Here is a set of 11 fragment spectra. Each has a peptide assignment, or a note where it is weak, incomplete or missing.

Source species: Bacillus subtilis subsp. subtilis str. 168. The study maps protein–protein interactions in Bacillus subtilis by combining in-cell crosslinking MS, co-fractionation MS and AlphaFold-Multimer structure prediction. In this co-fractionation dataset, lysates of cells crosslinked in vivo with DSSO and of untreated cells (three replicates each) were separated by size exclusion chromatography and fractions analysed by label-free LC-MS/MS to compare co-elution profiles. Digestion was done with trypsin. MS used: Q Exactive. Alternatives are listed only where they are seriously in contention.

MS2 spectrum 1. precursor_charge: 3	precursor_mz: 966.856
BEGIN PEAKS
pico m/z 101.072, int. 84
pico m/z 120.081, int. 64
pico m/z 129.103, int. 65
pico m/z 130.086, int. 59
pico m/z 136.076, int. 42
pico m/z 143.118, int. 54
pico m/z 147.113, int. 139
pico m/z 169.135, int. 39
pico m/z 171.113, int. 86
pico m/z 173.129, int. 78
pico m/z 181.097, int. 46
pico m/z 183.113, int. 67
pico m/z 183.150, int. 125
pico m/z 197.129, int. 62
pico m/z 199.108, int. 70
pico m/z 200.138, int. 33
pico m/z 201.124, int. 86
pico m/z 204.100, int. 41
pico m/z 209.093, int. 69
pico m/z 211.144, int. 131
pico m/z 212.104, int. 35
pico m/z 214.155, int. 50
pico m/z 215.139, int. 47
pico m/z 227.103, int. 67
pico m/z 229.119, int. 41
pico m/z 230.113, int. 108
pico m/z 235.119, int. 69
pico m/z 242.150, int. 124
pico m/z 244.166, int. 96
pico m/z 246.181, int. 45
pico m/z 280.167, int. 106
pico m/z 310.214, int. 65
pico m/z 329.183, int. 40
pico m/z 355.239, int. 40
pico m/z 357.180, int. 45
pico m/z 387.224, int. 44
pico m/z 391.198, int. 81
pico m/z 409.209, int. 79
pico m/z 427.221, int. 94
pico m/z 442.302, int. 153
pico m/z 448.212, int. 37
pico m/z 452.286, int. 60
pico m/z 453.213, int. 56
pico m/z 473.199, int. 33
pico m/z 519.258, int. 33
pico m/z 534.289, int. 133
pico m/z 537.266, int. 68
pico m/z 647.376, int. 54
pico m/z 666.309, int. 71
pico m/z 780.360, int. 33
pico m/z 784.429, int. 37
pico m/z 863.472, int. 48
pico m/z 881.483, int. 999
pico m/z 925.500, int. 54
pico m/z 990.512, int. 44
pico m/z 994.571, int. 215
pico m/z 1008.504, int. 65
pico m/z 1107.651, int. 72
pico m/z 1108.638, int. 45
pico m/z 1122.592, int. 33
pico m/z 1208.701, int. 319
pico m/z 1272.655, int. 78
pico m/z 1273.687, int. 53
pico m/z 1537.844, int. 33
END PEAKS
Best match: no confident match

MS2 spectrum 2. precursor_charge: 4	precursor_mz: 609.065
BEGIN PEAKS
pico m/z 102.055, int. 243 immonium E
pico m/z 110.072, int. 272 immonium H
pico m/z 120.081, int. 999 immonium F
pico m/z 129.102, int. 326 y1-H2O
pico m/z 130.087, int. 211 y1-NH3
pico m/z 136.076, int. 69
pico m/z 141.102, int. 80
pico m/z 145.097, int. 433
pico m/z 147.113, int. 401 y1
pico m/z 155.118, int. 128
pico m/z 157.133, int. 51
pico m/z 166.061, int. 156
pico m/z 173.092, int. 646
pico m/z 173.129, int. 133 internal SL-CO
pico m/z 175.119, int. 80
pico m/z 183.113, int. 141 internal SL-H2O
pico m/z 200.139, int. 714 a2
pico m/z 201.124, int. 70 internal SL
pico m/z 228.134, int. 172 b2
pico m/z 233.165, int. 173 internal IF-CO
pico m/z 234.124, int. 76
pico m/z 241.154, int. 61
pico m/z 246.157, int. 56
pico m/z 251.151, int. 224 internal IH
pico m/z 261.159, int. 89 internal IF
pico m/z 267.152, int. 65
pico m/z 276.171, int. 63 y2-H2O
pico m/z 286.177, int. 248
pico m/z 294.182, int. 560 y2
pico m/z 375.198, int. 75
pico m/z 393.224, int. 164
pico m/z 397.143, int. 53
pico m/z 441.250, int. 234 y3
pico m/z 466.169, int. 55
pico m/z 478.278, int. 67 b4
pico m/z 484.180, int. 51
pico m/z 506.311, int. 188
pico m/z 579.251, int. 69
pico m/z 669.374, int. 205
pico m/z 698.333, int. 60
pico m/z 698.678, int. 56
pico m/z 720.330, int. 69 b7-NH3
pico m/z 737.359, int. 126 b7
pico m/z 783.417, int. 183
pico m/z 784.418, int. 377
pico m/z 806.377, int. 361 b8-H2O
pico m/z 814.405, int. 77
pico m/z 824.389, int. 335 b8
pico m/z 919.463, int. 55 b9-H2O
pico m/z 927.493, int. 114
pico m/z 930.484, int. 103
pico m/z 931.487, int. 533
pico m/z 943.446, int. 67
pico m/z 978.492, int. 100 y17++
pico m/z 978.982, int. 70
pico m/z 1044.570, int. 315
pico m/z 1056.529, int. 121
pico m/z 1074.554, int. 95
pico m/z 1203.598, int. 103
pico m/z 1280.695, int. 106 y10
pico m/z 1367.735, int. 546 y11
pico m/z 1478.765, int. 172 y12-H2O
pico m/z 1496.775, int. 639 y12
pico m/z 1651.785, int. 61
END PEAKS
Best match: NIIHGSDSLESAERE[+14.0157]INIFFK
Estimated confidence: 0.30
Close rivals: NIIHGSDSLESAE[+14.0157]REINIFFK - 0.30; NIIHGSDSLESAER[+14.0157]EINIFFK - 0.25; something unlisted - 0.15

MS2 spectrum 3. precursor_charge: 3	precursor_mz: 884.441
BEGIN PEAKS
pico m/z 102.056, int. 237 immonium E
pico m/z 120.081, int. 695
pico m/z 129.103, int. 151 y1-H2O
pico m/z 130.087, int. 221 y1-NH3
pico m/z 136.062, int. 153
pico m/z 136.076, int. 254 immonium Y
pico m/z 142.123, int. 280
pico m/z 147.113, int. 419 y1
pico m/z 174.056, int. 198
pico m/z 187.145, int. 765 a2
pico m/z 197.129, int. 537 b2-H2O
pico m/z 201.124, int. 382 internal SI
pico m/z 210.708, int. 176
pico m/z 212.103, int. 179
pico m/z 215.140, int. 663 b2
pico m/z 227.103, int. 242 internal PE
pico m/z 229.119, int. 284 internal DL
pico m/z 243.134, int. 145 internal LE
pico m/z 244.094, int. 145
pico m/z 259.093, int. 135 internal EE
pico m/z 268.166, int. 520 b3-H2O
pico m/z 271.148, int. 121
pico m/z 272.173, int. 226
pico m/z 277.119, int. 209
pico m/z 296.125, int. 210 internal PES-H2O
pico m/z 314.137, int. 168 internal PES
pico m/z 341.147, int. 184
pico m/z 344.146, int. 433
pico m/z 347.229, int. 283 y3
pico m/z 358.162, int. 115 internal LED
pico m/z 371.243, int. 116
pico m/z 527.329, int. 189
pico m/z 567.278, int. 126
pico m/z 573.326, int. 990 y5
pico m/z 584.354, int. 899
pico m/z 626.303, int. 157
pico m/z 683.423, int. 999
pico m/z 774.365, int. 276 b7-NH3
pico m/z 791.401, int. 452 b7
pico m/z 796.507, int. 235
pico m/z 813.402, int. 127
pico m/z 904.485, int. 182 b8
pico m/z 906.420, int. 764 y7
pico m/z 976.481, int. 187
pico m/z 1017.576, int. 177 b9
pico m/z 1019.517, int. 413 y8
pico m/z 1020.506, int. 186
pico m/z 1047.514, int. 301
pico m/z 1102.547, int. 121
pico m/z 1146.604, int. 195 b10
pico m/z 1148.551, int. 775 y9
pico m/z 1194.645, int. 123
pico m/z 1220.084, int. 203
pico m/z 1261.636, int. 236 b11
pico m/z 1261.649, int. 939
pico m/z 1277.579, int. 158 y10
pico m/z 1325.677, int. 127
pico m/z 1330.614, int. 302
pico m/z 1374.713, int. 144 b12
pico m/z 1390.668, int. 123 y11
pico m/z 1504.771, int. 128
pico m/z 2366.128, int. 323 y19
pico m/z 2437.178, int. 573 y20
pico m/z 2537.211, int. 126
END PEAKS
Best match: ITAYADRLLEDLEELDW[+31.9898]PESIK
Estimated confidence: 0.90
Close rivals: none found
Theoretical neutral mass: 2650.3014 Da
Residues the ladder does not order: I1-T2, Y4-R7, D16-W17, P18-E19, S20-I21

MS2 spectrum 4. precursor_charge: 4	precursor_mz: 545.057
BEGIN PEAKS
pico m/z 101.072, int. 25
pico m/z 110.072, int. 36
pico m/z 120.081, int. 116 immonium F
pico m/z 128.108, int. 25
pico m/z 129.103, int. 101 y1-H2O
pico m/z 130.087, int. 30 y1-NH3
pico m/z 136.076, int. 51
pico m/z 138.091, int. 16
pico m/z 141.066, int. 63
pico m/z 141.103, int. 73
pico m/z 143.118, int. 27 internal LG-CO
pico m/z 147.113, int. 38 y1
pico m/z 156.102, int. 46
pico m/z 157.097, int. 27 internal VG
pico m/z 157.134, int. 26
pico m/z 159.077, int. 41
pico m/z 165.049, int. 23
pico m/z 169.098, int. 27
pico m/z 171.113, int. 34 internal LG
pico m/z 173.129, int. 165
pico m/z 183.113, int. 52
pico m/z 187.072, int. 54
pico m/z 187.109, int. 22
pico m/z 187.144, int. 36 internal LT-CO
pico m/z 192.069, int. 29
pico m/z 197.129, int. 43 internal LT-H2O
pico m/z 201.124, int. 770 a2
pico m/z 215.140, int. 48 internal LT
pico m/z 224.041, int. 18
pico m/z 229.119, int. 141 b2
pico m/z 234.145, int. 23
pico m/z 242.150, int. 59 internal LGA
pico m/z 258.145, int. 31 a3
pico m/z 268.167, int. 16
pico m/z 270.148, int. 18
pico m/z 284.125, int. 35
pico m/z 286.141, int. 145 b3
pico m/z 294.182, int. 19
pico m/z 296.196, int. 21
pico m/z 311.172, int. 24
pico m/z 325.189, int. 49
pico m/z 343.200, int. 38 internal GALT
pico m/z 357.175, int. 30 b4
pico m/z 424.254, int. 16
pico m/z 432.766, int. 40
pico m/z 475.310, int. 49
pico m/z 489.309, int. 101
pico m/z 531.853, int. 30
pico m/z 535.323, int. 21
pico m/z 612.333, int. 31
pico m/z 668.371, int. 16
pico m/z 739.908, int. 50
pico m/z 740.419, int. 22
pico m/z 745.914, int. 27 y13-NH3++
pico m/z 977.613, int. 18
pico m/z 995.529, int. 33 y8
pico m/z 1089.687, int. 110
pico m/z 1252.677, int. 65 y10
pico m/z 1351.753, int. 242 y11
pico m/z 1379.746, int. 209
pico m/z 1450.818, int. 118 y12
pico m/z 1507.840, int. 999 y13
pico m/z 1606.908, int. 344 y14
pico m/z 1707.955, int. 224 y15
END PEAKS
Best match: DLGALTVGVVTRPFTFE[+14.0157]GRK
Estimated confidence: 0.45
Close rivals: DLGALTVGVVTRPFTFEGR[+14.0157]K - 0.35; something unlisted - 0.20

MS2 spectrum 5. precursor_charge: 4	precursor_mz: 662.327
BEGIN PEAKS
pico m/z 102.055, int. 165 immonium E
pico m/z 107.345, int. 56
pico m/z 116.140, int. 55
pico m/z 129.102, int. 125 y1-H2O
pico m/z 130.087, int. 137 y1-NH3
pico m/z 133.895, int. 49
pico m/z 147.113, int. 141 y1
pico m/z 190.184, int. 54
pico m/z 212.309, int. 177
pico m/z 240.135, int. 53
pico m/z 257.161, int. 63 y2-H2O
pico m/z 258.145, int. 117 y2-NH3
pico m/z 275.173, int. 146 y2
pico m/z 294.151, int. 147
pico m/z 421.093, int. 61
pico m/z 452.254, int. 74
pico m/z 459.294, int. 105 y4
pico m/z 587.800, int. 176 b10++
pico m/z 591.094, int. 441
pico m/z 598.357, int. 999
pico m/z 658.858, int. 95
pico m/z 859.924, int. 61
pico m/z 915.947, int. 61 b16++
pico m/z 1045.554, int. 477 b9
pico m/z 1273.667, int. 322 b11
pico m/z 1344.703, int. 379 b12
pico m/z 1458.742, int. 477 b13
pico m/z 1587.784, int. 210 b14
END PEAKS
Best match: RQAAAYIRN[+0.9840]EVANEENNQDALQK
Estimated confidence: 0.75
Close rivals: RQ[+0.9840]AAAYIRNEVANEENNQDALQK - 0.10; something unlisted - 0.15

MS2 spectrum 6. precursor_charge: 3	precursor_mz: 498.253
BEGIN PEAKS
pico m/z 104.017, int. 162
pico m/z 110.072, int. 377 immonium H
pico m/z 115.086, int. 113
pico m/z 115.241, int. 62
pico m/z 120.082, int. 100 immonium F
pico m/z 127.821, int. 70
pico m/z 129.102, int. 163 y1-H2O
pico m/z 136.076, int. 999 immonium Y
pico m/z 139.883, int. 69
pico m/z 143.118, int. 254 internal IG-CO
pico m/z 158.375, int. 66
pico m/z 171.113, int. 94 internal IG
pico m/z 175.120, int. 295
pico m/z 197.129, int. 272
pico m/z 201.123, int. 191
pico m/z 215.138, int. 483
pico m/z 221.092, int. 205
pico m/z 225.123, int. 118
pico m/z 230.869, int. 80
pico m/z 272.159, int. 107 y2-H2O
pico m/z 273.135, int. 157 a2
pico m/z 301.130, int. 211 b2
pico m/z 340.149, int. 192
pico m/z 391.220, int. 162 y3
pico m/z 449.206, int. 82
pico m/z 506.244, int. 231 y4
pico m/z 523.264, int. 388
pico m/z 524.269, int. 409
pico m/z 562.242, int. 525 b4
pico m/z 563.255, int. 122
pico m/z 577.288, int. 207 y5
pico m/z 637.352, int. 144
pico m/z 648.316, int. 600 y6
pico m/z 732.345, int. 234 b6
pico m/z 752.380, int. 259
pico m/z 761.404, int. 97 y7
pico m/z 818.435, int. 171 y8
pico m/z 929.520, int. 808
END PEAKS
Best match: HYFNIGIAADTE[+14.0157]K
Estimated confidence: 0.90
Close rivals: none found
Theoretical neutral mass: 1491.7358 Da
Residues the ladder does not order: H1-Y2, F3-N4, T11-K13

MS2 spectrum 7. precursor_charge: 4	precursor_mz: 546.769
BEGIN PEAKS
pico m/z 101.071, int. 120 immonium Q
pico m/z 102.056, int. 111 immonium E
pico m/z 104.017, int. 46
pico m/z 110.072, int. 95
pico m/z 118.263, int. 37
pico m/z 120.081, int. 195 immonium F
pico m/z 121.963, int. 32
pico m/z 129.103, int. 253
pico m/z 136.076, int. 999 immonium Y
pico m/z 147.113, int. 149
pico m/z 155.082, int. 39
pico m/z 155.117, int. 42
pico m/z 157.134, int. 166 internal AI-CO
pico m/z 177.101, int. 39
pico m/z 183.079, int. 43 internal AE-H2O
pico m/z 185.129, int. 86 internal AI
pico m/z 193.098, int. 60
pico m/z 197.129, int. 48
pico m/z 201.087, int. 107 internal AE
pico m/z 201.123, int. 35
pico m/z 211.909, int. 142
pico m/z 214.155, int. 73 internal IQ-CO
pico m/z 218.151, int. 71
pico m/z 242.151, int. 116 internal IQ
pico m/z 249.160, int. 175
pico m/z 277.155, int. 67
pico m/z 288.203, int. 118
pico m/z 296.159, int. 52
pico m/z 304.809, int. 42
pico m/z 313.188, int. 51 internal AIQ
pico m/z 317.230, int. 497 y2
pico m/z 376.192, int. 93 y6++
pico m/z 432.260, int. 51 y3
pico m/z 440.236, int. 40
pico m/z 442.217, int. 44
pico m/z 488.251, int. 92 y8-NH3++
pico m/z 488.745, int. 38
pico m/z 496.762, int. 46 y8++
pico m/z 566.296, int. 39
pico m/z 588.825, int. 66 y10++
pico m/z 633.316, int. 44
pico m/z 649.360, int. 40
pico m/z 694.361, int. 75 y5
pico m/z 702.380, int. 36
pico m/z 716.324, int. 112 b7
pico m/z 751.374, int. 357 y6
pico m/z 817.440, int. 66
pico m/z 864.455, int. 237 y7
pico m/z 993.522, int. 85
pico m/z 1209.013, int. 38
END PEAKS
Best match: KTAENDGYEAIQLGFDDKR[+14.0157]
Estimated confidence: 0.20
Close rivals: KTAENDGYEAIQLGFDDK[+14.0157]R - 0.15; something unlisted - 0.65

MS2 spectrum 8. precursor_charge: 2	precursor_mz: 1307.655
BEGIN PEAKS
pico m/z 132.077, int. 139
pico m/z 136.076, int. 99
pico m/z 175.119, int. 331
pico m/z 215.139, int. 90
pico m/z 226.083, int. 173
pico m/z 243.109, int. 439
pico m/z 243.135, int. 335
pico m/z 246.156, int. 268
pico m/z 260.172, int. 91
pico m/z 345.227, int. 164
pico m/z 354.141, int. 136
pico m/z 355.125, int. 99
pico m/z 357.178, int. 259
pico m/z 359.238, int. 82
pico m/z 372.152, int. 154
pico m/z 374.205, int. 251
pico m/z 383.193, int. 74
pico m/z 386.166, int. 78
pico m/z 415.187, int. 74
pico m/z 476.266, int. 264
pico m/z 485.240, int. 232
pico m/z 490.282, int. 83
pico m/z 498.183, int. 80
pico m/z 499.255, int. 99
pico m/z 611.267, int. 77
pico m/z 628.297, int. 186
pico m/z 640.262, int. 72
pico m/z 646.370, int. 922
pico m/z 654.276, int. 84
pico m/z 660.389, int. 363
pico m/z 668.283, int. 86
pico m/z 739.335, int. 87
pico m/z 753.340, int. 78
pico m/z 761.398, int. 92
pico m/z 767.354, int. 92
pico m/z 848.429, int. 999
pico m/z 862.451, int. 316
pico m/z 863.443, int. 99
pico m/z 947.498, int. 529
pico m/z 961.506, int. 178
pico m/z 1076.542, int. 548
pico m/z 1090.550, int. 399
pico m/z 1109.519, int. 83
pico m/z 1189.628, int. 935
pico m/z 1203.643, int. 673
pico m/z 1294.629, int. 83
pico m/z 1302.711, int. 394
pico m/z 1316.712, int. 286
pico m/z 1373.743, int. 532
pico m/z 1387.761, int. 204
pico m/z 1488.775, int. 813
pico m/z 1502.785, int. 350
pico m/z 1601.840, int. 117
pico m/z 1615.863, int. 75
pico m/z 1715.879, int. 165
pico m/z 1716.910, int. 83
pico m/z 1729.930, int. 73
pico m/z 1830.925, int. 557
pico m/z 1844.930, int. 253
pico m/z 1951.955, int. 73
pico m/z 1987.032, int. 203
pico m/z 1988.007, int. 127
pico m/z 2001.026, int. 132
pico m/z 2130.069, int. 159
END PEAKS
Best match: no confident match

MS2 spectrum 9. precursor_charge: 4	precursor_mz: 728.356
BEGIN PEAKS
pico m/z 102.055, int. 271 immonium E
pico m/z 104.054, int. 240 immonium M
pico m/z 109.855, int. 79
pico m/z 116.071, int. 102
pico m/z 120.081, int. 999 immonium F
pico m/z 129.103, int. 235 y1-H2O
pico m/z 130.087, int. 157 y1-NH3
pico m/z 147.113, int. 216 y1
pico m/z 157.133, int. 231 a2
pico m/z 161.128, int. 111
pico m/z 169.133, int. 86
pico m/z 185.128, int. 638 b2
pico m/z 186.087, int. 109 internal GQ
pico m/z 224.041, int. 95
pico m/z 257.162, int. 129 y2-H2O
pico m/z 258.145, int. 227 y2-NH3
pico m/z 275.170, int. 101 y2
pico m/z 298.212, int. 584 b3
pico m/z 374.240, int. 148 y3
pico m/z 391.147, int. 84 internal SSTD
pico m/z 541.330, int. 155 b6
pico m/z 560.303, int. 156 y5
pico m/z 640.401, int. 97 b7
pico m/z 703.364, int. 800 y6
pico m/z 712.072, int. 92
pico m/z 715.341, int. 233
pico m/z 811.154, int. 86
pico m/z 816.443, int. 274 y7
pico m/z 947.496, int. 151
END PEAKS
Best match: LALVSGVFAESGQNASSTDEMLE[+14.0157]DAVQK
Estimated confidence: 0.40
Close rivals: something unlisted - 0.60

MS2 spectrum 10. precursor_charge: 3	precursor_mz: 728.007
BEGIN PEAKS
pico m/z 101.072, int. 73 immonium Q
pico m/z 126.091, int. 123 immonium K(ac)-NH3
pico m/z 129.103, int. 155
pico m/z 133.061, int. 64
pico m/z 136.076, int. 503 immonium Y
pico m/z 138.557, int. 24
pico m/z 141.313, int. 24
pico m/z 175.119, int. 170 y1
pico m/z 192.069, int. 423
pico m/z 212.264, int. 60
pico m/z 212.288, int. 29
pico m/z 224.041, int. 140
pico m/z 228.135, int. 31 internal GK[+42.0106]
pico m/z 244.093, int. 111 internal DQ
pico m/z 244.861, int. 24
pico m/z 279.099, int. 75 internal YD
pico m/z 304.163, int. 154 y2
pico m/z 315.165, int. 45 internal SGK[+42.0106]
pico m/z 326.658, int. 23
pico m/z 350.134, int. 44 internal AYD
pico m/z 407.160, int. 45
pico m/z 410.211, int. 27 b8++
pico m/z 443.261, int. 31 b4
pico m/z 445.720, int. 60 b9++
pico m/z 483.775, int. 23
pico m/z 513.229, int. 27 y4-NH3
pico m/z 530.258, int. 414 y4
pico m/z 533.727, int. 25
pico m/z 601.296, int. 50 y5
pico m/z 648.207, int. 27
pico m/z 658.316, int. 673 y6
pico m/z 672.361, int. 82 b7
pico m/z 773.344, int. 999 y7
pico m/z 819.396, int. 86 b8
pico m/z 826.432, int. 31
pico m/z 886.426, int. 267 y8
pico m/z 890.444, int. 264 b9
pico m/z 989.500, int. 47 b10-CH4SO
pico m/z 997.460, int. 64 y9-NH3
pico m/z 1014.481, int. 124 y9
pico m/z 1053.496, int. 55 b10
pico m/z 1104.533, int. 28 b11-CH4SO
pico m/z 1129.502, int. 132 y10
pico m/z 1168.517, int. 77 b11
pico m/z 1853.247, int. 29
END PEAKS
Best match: KSGK[+42.0106]GTAM[+15.9949]AYDQIDGAPEER
Estimated confidence: 0.85
Close rivals: something unlisted - 0.15
Theoretical neutral mass: 2181.0008 Da
Residues the ladder does not order: K1-K4, G5-A7, P17-E18

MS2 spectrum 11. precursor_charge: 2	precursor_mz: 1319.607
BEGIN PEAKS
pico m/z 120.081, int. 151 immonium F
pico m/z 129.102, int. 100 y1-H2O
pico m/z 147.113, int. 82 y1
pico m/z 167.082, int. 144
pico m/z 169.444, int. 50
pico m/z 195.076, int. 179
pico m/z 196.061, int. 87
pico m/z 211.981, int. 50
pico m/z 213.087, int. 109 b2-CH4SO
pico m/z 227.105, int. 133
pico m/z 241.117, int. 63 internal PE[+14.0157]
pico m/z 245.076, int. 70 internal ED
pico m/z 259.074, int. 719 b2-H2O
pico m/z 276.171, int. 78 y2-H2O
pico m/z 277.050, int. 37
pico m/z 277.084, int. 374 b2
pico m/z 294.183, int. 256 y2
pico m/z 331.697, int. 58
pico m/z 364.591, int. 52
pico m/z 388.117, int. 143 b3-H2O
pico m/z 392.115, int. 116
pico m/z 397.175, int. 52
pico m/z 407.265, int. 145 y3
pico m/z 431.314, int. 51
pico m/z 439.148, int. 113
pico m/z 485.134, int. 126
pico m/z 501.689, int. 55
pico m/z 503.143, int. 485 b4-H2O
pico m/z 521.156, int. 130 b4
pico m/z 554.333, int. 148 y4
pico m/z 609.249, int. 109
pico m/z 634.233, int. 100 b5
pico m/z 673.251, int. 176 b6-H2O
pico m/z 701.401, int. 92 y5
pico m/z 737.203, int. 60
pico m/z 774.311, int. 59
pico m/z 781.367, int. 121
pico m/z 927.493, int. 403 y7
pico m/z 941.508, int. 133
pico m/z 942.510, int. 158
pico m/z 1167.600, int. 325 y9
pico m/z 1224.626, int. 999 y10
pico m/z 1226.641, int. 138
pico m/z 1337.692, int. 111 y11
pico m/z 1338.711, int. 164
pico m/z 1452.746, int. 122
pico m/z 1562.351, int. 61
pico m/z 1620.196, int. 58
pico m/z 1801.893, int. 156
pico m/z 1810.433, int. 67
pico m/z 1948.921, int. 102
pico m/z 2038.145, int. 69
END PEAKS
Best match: EM[+15.9949]EDLGFSDFNLGPE[+14.0157]PEFFLFK
Estimated confidence: 0.75
Close rivals: EM[+15.9949]EDLGFSDFNLGPEPE[+14.0157]FFLFK - 0.15